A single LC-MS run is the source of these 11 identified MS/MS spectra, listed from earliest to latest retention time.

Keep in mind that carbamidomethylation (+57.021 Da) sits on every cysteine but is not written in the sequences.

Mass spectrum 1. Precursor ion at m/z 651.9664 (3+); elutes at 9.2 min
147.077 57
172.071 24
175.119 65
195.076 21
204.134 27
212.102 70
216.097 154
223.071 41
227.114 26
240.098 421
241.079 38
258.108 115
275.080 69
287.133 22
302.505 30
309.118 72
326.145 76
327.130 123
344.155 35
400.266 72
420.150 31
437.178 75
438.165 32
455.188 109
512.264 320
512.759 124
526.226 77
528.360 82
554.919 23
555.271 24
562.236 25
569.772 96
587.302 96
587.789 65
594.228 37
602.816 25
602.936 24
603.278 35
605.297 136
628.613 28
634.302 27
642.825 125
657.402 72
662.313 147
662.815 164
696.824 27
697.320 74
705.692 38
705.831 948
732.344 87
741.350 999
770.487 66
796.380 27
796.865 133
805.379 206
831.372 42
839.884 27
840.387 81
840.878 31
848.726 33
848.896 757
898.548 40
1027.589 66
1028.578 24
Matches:
* EQSQASNADASSSTSATRR (secure)
Monoisotopic mass: 1952.8784 Da; Precursor error: -0.5 ppm
Fragment annotation: {"175.12": "y1", "216.10": "int. QS", "240.10": "b2-H2O", "241.08": "b2-NH3", "258.11": "b2", "287.13": "int. SQA", "326.15": "int. QSQ-H2O", "327.13": "b3-H2O", "344.16": "int. QSQ", "455.19": "b4-H2O", "512.26": "y10++", "526.23": "b5-H2O", "569.77": "y11++", "605.30": "y12++", "662.31": "y13++", "662.82": "y13++ 13C", "696.82": "y14-H2O++", "697.32": "y14-NH3++", "705.83": "y14++", "732.34": "y15-H2O++", "741.35": "y15++", "796.38": "y16-H2O++", "796.87": "y16-NH3++", "805.38": "y16++", "839.88": "y17-H2O++", "840.39": "y17-NH3++", "848.90": "y17++"}

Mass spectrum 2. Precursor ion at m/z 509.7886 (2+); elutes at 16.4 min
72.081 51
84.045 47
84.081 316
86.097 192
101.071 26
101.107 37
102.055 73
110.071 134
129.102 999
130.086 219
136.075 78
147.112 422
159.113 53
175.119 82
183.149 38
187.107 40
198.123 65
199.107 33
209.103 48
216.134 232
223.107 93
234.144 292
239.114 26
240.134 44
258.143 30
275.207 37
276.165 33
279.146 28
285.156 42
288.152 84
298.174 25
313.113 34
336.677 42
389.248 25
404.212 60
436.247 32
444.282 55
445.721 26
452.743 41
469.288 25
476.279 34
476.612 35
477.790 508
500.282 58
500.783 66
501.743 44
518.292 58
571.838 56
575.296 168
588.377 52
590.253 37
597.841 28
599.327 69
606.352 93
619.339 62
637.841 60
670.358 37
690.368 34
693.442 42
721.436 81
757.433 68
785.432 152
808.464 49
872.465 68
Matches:
* RLM(ox)SAPLSK (secure)
Monoisotopic mass: 1017.5641 Da; Precursor error: -1.4 ppm; Species: Nasonia vitripennis
Fragment annotation: {"84.08": "imm K-NH3", "86.10": "imm L/I", "101.11": "imm K", "129.10": "y1-H2O", "130.09": "y1-NH3", "147.11": "y1", "216.13": "y2-H2O", "234.14": "y2", "279.15": "b5-H2O++", "288.15": "b5++", "298.17": "int. PLS", "336.68": "b6++", "444.28": "y4", "477.79": "precursor-CH4SO++", "500.78": "precursor-H2O++", "575.30": "b5", "721.44": "b7-CH4SO", "757.43": "a7", "785.43": "b7", "808.46": "b8-CH4SO", "872.47": "b8"}

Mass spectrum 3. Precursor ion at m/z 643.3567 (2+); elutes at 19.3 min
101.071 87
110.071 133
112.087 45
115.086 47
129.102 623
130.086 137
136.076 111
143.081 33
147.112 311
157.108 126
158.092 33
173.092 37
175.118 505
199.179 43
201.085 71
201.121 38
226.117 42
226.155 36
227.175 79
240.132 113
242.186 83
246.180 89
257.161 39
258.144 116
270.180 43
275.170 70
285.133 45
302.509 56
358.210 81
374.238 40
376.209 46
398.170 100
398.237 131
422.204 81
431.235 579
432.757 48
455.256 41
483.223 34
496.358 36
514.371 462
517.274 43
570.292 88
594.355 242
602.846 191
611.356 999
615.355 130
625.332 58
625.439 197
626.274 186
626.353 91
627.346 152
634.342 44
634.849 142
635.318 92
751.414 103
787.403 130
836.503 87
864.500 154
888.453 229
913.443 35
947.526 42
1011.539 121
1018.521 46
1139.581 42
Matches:
* RPLAANQLM(ox)QK (probable)
Monoisotopic mass: 1284.6972 Da; Precursor error: +1.2 ppm; Species: Nasonia vitripennis
Fragment annotation: {"101.07": "imm Q", "112.09": "imm R-NH3", "129.10": "y1-H2O", "130.09": "y1-NH3", "147.11": "y1", "257.16": "y2-H2O", "258.14": "y2-NH3", "275.17": "y2", "376.21": "b7++", "422.20": "y3", "432.76": "b8++", "517.27": "y4-H2O", "570.29": "b10++", "611.36": "precursor-CH4SO++", "634.34": "precursor-H2O++", "634.85": "precursor-NH3++", "751.41": "b7", "836.50": "a8", "864.50": "b8", "1011.54": "b9", "1139.58": "b10"}

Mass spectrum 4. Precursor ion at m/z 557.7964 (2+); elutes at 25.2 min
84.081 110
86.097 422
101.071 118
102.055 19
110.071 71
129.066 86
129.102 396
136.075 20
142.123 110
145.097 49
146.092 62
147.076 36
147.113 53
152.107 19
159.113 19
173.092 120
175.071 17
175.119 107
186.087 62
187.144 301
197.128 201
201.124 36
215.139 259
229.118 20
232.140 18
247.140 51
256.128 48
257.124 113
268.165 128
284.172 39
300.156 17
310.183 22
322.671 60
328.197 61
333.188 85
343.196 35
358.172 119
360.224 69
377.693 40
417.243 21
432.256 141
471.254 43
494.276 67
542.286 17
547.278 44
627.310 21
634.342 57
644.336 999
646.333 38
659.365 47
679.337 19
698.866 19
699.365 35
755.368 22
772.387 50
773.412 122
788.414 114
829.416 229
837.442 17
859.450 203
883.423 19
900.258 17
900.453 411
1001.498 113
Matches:
* ITAGQPDVTGR (secure)
Monoisotopic mass: 1113.5778 Da; Precursor error: +0.4 ppm
Fragment annotation: {"86.10": "imm L/I", "101.07": "imm Q", "129.07": "int. AG", "145.10": "int. TA-CO", "173.09": "int. TA", "175.12": "y1", "186.09": "int. GQ", "187.14": "a2", "197.13": "b2-H2O", "201.12": "int. VT", "215.14": "b2", "232.14": "y2", "257.12": "int. AGQ", "268.17": "b3-H2O", "322.67": "y6++", "333.19": "y3", "343.20": "b4", "358.17": "int. TAGQ", "377.69": "y7-H2O++", "432.26": "y4", "471.25": "b5", "547.28": "y5", "627.31": "y6-NH3", "644.34": "y6", "755.37": "y7-NH3", "772.39": "y7", "829.42": "y8", "883.42": "y9-NH3", "900.45": "y9", "1001.50": "y10"}

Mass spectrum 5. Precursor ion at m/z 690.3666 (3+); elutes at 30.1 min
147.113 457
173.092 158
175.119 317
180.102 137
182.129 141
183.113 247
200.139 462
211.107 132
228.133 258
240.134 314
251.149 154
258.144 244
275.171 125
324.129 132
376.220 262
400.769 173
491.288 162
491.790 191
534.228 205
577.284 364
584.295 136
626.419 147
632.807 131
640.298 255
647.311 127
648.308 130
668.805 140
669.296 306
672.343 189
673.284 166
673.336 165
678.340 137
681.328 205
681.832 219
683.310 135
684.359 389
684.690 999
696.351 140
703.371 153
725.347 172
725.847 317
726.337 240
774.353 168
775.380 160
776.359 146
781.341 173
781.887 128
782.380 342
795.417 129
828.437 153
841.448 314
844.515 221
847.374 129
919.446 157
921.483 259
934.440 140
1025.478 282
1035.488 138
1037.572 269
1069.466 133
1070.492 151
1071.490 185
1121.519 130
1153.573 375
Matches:
* QVADHIGTEHHEIIITQK (probable)
Monoisotopic mass: 2068.0702 Da; Precursor error: +3.8 ppm; Species: Nasonia vitripennis
Fragment annotation: {"147.11": "y1", "180.10": "y3-NH3++", "200.14": "a2", "211.11": "b2-NH3", "228.13": "b2", "251.15": "int. HI", "258.14": "y2-NH3", "275.17": "y2", "324.13": "int. ADH", "376.22": "y3", "491.29": "y8++", "491.79": "y8++ 13C", "534.23": "b5-NH3", "647.31": "b6-NH3", "668.81": "b12-H2O++", "669.30": "b12-NH3++", "684.36": "precursor-H2O+++", "684.69": "precursor-NH3+++", "703.37": "y12++", "725.35": "b13-H2O++", "725.85": "b13-NH3++", "781.89": "b14-H2O++", "782.38": "b14-NH3++", "828.44": "y14++", "844.52": "y7", "921.48": "y16++", "934.44": "b9-NH3", "1070.49": "b10-H2O", "1071.49": "b10-NH3"}

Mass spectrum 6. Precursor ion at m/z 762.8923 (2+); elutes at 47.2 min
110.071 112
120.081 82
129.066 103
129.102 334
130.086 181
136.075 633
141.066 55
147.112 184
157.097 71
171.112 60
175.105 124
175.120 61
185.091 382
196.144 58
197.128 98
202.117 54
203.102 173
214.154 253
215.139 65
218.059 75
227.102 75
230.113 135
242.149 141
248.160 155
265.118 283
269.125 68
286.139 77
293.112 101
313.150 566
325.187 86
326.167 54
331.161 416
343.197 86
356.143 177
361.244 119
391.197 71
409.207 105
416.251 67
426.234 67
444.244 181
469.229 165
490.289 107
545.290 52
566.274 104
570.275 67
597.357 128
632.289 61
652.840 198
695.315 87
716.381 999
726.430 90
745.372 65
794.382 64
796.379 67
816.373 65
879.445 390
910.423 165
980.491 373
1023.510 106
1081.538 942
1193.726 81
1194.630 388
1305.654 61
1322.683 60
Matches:
* TTQITTYPEEITK (secure)
Monoisotopic mass: 1523.7719 Da; Precursor error: -1.2 ppm
Fragment annotation: {"129.10": "y1-H2O", "130.09": "y1-NH3", "136.08": "imm Y", "147.11": "y1", "175.11": "a2", "185.09": "b2-H2O", "197.13": "int. IT-H2O", "202.12": "int. TQ-CO", "203.10": "b2", "214.15": "int. QI-CO", "215.14": "int. IT", "227.10": "int. PE", "230.11": "int. TQ", "242.15": "int. QI", "248.16": "y2", "265.12": "int. TY", "313.15": "b3-H2O", "325.19": "int. TQI-H2O", "331.16": "b3", "343.20": "int. TQI", "356.14": "int. PEE", "361.24": "y3", "416.25": "a4", "426.23": "b4-H2O", "444.24": "b4", "469.23": "int. PEEI", "490.29": "y4", "545.29": "b5", "570.28": "int. PEEIT", "652.84": "y11-H2O++", "716.38": "y6", "879.45": "y7", "980.49": "y8", "1081.54": "y9", "1194.63": "y10", "1305.65": "y11-NH3", "1322.68": "y11"}
Looks chimeric with: VADAM(ox)INGGDSFSVK (2+), giving b2 171.11, b3 286.14, y8 796.38, y9 910.42, y10 1023.51

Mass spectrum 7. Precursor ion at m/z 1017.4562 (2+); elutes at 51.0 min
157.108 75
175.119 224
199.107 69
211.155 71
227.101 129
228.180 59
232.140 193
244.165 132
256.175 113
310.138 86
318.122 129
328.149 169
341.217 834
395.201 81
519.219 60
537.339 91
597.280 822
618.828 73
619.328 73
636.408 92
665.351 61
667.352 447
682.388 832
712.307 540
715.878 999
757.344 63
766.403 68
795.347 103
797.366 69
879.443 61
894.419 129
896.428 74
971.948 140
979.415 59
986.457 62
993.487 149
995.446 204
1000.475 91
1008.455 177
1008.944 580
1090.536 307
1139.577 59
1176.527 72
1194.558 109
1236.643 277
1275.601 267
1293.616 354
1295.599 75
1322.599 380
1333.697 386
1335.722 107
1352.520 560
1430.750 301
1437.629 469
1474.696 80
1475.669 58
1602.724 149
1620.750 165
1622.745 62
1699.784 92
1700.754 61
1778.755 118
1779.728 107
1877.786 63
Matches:
* RVPTIDTCYTDDYVCR (probable)
Monoisotopic mass: 2032.8983 Da; Precursor error: -0.2 ppm; Species: Nasonia vitripennis
Fragment annotation: {"157.11": "y1-H2O", "175.12": "y1", "199.11": "int. PT", "228.18": "a2", "256.18": "b2", "318.12": "y2-NH3", "597.28": "y4", "682.39": "b6", "712.31": "y5", "766.40": "b7-NH3", "1008.46": "precursor-H2O++", "1008.94": "precursor-NH3++", "1322.60": "b11", "1352.52": "y10", "1437.63": "b12", "1877.79": "y15"}
Looks chimeric with: TSSSTSLEADKSVPETPPPAETSDVPVPPK (3+), giving y2 244.17, y3 341.22, y5 537.34, y6 636.41, b10 979.42, y12 1236.64, b13 1293.62, y13 1333.70, y14 1430.75, b16 1620.75

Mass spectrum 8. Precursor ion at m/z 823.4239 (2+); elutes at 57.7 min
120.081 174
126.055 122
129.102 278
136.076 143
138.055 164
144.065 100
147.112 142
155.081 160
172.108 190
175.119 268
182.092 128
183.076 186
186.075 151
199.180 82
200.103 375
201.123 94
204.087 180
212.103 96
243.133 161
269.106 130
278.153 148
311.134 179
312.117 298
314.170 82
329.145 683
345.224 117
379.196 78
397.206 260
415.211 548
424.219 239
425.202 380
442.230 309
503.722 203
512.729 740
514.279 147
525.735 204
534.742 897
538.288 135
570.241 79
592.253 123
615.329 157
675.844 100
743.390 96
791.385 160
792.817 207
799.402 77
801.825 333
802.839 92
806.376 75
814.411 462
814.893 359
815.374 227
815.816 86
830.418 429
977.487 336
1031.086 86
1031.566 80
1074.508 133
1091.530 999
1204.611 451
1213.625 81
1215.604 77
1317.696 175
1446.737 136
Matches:
* QAELINFSQTVHMK (secure)
Monoisotopic mass: 1644.8294 Da; Precursor error: +2.4 ppm
Fragment annotation: {"120.08": "imm F", "129.10": "y1-H2O", "147.11": "y1", "172.11": "a2", "182.09": "b2-H2O", "183.08": "b2-NH3", "200.10": "b2", "201.12": "int. TV", "243.13": "int. EL", "269.11": "int. HM", "278.15": "y2", "311.13": "b3-H2O", "312.12": "b3-NH3", "314.17": "int. AEL", "329.15": "b3", "415.21": "y3", "424.22": "b4-H2O", "425.20": "b4-NH3", "442.23": "b4", "514.28": "y4", "538.29": "b5-NH3", "615.33": "y5", "675.84": "b12-H2O++", "743.39": "y6", "799.40": "b7-NH3", "814.41": "precursor-H2O++", "830.42": "y7", "977.49": "y8", "1074.51": "y9-NH3", "1091.53": "y9", "1204.61": "y10", "1213.63": "b11-H2O", "1317.70": "y11", "1446.74": "y12"}

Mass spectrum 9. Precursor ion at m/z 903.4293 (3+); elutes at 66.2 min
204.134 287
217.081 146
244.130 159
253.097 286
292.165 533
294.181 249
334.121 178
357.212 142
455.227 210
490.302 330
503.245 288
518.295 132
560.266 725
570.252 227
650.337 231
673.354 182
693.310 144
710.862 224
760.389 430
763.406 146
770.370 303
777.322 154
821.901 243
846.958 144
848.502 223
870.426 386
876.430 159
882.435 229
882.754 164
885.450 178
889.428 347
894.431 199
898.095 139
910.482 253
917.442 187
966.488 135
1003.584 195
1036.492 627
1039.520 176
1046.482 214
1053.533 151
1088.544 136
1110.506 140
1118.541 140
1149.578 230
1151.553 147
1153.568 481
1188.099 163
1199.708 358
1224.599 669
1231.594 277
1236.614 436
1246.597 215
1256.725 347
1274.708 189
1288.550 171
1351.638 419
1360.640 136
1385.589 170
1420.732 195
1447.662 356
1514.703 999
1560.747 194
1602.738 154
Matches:
* WM(ox)ADKEPDKGNPVANEFICPVFK (secure)
Monoisotopic mass: 2707.2774 Da; Precursor error: -4.2 ppm
Fragment annotation: {"294.18": "y2", "334.12": "b2", "490.30": "y4", "650.34": "y5", "693.31": "b12++", "710.86": "y12++", "763.41": "y6", "777.32": "b6", "910.48": "y7", "966.49": "y17++", "1039.52": "y8", "1153.57": "y9", "1188.10": "y21++", "1224.60": "y10", "1288.55": "b11", "1385.59": "b12", "1420.73": "y12"}

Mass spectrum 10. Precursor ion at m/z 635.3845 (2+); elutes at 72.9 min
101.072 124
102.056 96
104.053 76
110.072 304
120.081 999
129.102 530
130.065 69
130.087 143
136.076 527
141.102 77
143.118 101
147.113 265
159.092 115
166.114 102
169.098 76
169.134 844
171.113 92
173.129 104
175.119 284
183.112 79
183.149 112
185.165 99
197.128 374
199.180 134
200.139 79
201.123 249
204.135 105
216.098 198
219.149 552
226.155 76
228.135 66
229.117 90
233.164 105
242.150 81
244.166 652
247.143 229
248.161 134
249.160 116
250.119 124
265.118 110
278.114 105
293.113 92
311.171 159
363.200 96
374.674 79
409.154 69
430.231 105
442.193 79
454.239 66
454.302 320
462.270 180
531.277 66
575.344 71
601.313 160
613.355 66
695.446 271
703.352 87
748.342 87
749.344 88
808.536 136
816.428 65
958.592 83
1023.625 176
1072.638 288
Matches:
* FVSQLGAIPIPK (secure)
Monoisotopic mass: 1268.7493 Da; Precursor error: +4.1 ppm; Species: Nasonia vitripennis
Fragment annotation: {"101.07": "imm Q", "120.08": "imm F", "129.10": "y1-H2O", "130.09": "y1-NH3", "147.11": "y1", "219.15": "a2", "226.16": "y2-H2O", "242.15": "int. LGA", "244.17": "y2", "247.14": "b2", "454.30": "y4", "695.45": "y7", "808.54": "y8", "1023.63": "y10"}

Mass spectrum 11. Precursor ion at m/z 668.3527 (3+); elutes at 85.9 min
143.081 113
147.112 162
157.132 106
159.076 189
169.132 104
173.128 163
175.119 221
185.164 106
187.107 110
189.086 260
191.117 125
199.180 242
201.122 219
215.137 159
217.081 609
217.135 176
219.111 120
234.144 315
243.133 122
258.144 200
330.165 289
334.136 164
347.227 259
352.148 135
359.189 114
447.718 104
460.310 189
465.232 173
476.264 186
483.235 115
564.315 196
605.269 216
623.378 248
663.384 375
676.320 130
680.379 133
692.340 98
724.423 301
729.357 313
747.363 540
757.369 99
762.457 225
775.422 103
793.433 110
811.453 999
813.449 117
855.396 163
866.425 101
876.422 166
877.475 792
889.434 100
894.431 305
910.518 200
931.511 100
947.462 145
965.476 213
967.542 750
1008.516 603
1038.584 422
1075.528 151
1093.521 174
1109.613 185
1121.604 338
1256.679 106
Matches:
* TGVTGPYAFAAGVSTYLLSK (secure)
Monoisotopic mass: 2002.0411 Da; Precursor error: -2.4 ppm; Species: Nasonia vitripennis
Fragment annotation: {"143.08": "int. AA", "147.11": "y1", "159.08": "b2", "173.13": "int. VT-CO", "187.11": "int. VS", "189.09": "int. ST", "191.12": "int. AF-CO", "201.12": "int. VT", "219.11": "int. AF", "234.14": "y2", "258.14": "b3", "334.14": "int. STY-H2O", "347.23": "y3", "352.15": "int. STY", "359.19": "b4", "460.31": "y4", "465.23": "int. STYL", "623.38": "y5", "676.32": "b7", "724.42": "y6", "729.36": "b8-H2O", "747.36": "b8", "793.43": "y7-H2O", "811.45": "y7", "876.42": "b9-H2O", "894.43": "b9", "910.52": "y8", "947.46": "b10-H2O", "965.48": "b10", "967.54": "y9", "1038.58": "y10", "1075.53": "b12-H2O", "1093.52": "b12", "1109.61": "y11", "1256.68": "y12"}

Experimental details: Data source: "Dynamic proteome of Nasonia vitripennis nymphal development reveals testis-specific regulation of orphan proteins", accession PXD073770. Origin (species): Nasonia vitripennis. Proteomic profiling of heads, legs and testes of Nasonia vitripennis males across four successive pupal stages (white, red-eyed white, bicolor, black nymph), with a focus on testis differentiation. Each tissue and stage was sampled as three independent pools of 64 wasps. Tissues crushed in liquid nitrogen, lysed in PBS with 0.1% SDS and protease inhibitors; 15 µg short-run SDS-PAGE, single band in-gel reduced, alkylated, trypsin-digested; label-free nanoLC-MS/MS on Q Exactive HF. Protease used: trypsin. The data come from Q Exactive HF.